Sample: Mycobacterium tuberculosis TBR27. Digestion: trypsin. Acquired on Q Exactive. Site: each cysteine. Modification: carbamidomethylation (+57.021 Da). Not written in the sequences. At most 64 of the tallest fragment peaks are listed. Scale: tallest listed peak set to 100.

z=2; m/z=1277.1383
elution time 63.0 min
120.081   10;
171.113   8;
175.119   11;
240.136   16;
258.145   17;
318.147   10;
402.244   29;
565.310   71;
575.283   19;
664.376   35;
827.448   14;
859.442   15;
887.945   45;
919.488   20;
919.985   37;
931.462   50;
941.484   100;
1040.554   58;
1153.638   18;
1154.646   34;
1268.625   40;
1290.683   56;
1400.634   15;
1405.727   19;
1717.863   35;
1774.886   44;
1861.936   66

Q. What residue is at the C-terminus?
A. R, that is, arginine.

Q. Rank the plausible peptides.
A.
* VASFTSVSGPSQDHLVNYVYGGLR [near certain]

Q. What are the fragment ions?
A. {"175.119": "y1", "402.244": "y4", "565.310": "y5", "664.376": "y6", "827.448": "y7", "941.484": "y8", "1040.554": "y9", "1153.638": "y10", "1290.683": "y11", "1405.727": "y12", "1717.863": "y15", "859.442": "y15^2", "1774.886": "y16", "887.945": "y16^2", "1861.936": "y17", "931.462": "y17^2", "171.113": "b2", "258.145": "b3", "1400.634": "b14", "240.136": "b3-H2O", "575.283": "b6-H2O", "1268.625": "p-NH3^2", "120.081": "immonium F"}

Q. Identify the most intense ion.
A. The signal at m/z 941.484 corresponds to y8, namely the last 8 residues (NYVYGGLR), charge 1+.

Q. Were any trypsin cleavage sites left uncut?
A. None were missed.

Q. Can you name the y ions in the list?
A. y1, y4, y5, y6, y7, y8, y9, y10, y11, y12, y15, y16 and y17.